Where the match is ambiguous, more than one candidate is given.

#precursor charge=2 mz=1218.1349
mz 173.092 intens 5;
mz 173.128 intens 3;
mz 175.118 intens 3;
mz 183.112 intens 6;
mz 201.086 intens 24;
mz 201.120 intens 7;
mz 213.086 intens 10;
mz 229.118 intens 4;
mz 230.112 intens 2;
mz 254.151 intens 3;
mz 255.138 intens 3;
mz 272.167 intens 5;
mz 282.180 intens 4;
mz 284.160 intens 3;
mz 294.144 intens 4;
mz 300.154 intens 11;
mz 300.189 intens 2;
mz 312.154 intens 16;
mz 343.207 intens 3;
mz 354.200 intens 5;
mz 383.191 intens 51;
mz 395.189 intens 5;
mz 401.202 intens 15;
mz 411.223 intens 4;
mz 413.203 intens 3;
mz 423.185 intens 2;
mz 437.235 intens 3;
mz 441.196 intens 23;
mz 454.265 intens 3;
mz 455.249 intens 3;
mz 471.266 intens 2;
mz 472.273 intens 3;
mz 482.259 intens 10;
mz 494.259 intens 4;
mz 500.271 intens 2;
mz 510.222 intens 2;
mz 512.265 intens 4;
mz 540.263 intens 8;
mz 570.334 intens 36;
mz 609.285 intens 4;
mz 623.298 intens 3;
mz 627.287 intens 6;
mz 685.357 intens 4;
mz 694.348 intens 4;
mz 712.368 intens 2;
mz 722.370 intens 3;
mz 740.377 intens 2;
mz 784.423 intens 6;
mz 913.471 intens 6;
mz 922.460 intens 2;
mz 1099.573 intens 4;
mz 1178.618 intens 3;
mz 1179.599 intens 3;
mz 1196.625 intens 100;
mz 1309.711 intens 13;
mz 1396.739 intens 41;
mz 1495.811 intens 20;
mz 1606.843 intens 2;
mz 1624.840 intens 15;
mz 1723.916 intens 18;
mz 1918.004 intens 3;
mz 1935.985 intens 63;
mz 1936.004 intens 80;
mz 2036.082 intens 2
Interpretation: AEVTVPDVEVSLPSVEVDVQAPR (very strong, 99%)
Modified residues: none; Molecular formula: C106H175N27O38; Calculated monoisotopic mass: 2434.2591 Da; Error: -1.6 ppm; Intensity explained: 78%; Bond coverage: 18 of 22; Species: Homo sapiens; Residues the ladder does not order: A1-E2, P6-D7, S14-V15, A21-P22
Annotated peaks:
173.09 → a2
175.12 → y1
201.09 → b2
213.09 → internal-PD
229.12 → internal-EV
282.18 → internal-VTV-18
284.16 → internal-PSV
300.15 → b3
300.19 → internal-VTV
312.15 → internal-VPD
343.21 → y3
383.19 → b4-18
401.20 → b4
411.22 → internal-VPDV
413.20 → internal-TVPD
441.20 → internal-PDVE
471.27 → y4
472.27 → a5
482.26 → b5-18
500.27 → b5
540.26 → internal-PDVEV
570.33 → y5
685.36 → y6
784.42 → y7
913.47 → y8
1099.57 → y10
1178.62 → y11-18
1179.60 → y11-17
1196.63 → y11
1309.71 → y12
1396.74 → y13
1495.81 → y14
1606.84 → y15-18
1624.84 → y15
1723.92 → y16
1936.00 → y18

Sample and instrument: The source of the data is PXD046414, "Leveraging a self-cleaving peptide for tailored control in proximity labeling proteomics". Sampled organism(s): Homo sapiens. Experimental condition: material: cells; extract: streptavidin pull-down of biotinylated proteins. The proteins were cleaved with trypsin. Instrument = Q Exactive HF. Charge deconvolution was applied to those fragments whose charge was readable.